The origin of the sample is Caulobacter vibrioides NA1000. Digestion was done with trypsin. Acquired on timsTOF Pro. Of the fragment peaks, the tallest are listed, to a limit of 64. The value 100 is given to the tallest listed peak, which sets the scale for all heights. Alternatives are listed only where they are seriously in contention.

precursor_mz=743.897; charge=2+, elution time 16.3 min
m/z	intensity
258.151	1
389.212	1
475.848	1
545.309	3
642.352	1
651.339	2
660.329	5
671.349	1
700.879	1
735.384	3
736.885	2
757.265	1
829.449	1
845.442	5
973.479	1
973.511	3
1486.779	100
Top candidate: SVVDIQGKN(+0.98)GVNQK (confidence 90%)
Mods: deamidation on N9 | Chemical formula: C62H107N19O23 | Calculated mass: 1485.7787 Da | Explained intensity: 91% | Source protein: Flagellar hook-associated protein FlgL (flgL, A0A0H3C873) | Location: 232-245 | Species: Caulobacter vibrioides | Neutral mass: 1485.779 Da | Residues whose order the peaks leave open: S1-I5, G7-K8, G10-V11, N12-K14
Matched peaks: 1486.779: precursor | 845.442: y(8) | 660.329: y(6) | 973.511: y(9) | 545.309: y(5) | 735.384: precursor-NH3++ | 389.212: y(3) | 642.352: b(6)